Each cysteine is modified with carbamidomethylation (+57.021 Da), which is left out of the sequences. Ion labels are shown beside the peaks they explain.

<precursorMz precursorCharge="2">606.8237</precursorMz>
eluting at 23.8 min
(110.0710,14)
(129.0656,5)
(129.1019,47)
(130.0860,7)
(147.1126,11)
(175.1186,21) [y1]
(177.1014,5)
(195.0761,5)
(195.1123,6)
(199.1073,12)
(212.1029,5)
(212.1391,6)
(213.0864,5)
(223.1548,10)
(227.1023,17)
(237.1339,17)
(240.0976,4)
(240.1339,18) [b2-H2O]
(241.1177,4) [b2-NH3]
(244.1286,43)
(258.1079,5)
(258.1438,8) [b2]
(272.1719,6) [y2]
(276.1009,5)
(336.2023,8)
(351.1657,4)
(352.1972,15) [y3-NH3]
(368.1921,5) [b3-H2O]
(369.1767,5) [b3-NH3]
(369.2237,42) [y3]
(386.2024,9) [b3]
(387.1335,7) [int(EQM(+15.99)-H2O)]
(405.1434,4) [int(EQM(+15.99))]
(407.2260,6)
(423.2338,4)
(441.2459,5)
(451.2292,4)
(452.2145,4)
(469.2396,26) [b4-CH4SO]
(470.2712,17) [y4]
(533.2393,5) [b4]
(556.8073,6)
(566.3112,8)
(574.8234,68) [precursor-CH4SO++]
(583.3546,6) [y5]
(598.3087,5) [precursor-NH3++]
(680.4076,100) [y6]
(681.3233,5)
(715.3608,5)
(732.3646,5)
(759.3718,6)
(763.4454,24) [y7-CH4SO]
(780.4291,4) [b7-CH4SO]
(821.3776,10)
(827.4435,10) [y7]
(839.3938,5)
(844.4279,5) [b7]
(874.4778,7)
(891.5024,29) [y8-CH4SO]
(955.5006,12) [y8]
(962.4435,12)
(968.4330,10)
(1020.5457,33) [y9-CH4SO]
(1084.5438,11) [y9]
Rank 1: KEQM(+15.99)PLTPPR - high
Modifications: oxidation on M4
Formula: C52H89N15O16S
Precursor error: -0.3 ppm
Intensity explained: 59%
Observed mass: 1211.633 Da

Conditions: Organism(s): Homo sapiens. Conditions of this sample: clinical group: histologically normal; time: adult; material: platelets; extract: SDS-PAGE gel protein fractionation; method: gel fractionation, LTQ Orbitrap Elite; fraction: 06. The proteins had been digested by trypsin. Fragmentation = HCD.